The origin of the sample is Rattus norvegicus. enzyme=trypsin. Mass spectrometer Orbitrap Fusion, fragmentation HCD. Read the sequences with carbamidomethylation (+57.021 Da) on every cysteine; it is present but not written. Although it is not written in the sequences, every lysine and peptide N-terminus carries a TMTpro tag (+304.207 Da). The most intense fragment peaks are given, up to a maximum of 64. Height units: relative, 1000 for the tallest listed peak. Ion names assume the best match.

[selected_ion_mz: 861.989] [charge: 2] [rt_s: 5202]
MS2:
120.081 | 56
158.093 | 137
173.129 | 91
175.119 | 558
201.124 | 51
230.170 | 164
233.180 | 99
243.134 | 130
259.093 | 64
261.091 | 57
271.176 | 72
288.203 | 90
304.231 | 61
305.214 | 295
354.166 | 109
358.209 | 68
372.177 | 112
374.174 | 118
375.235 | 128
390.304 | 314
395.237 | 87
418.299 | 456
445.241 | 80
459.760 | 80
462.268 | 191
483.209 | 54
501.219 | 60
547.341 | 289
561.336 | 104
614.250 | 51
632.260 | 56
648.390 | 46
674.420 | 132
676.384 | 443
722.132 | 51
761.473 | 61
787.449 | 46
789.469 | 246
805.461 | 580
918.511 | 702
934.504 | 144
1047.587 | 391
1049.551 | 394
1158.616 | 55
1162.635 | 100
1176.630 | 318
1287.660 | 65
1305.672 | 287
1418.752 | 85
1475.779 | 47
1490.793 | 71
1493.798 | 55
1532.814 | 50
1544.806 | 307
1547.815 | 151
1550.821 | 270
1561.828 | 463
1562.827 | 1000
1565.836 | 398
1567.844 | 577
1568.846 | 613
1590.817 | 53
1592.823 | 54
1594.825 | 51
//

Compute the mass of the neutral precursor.
That works out to 1721.963 Da: (m/z − 1.00728) × 2.

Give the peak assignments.
175.119 y1, 288.203 y2, 375.235 y3, 462.268 y4, 561.336 y5, 674.420 y6, 805.461 y7, 934.504 y8, 1047.587 y9, 1176.630 y10, 1305.672 y11, 418.299 b1, 547.341 b2, 676.384 b3, 789.469 b4, 918.511 b5, 1049.551 b6, 1162.635 b7, 158.093 y1-NH3, 271.176 y2-NH3, 358.209 y3-NH3, 445.241 y4-NH3, 787.449 y7-H2O, 1158.616 y10-H2O, 1287.660 y11-H2O, 390.304 a1, 648.390 a3, 761.473 a4, 173.129 internal SL-CO, 201.124 internal SL, 243.134 internal EL, 259.093 internal EE, 261.091 internal EM, 354.166 internal EEL-H2O, 372.177 internal EEL, 374.174 internal LEM, 501.219 internal EELE, 305.214 cleaved tag

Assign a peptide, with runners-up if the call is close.
LEELEMLVSSLR (99%)